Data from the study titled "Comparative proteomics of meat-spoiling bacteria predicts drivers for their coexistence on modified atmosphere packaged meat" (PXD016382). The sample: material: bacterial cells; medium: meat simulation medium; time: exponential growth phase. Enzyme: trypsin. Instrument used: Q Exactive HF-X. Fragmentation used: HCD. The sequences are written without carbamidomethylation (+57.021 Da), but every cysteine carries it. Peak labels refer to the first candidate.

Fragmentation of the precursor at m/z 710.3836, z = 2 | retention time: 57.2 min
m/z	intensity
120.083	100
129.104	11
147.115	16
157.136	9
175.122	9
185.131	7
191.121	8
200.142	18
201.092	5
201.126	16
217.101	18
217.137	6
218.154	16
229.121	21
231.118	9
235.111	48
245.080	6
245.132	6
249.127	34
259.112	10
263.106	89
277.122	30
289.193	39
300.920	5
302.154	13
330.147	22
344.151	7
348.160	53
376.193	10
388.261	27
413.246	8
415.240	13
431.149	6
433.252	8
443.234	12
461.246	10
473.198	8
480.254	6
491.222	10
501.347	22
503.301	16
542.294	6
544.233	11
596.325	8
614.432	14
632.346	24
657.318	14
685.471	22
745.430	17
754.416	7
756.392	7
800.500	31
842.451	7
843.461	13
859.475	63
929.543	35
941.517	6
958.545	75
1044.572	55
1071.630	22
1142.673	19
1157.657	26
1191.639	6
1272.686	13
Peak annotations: 147.115 [y1 +K], 218.154 [y2 +A], 289.193 [y3 +A], 388.261 [y4 +V], 501.347 [y5 +L], 614.432 [y6 +L], 685.471 [y7 +A], 800.500 [y8 +D], 929.543 [y9 +E], 1044.572 [y10 +D], 1157.657 [y11 +L], 1272.686 [y12 +D], 263.106 [b2 +FD], 376.193 [b3 +L], 491.222 [b4 +D], 129.104 [y1-H2O], 200.142 [y2-H2O], 201.126 [y2-NH3], 235.111 [a2], 157.136 [int(AL-CO)], 185.131 [int(AL)], 229.121 [int(DL)], 245.080 [int(DE)], 344.151 [int(DLD)], 413.246 [int(DALL)], 431.149 [int(DEDA)], 473.198 [int(DLDE)], 120.083 [Imm-F]
Possible identities: {"FDLDEDALLVAAK": "99%"}
Molecular formula: C64H102N14O22 | Mass error: +16.4 ppm | Bond coverage: 12 of 12 | Source protein: Amidohydrolase (CKN69_03310, A0A5F0MHC0) | Protein positions: 365-377
Another precursor seems to contribute: EFAIVNLETLNR, charge 2, m/z 709.90; its peaks: 175.122 [y1], 277.122 [b2], 348.160 [b3], 461.246 [b4], 503.301 [y4], 632.346 [y5], 745.430 [y6], 859.475 [y7], 958.545 [y8], 1071.630 [y9], 1142.673 [y10]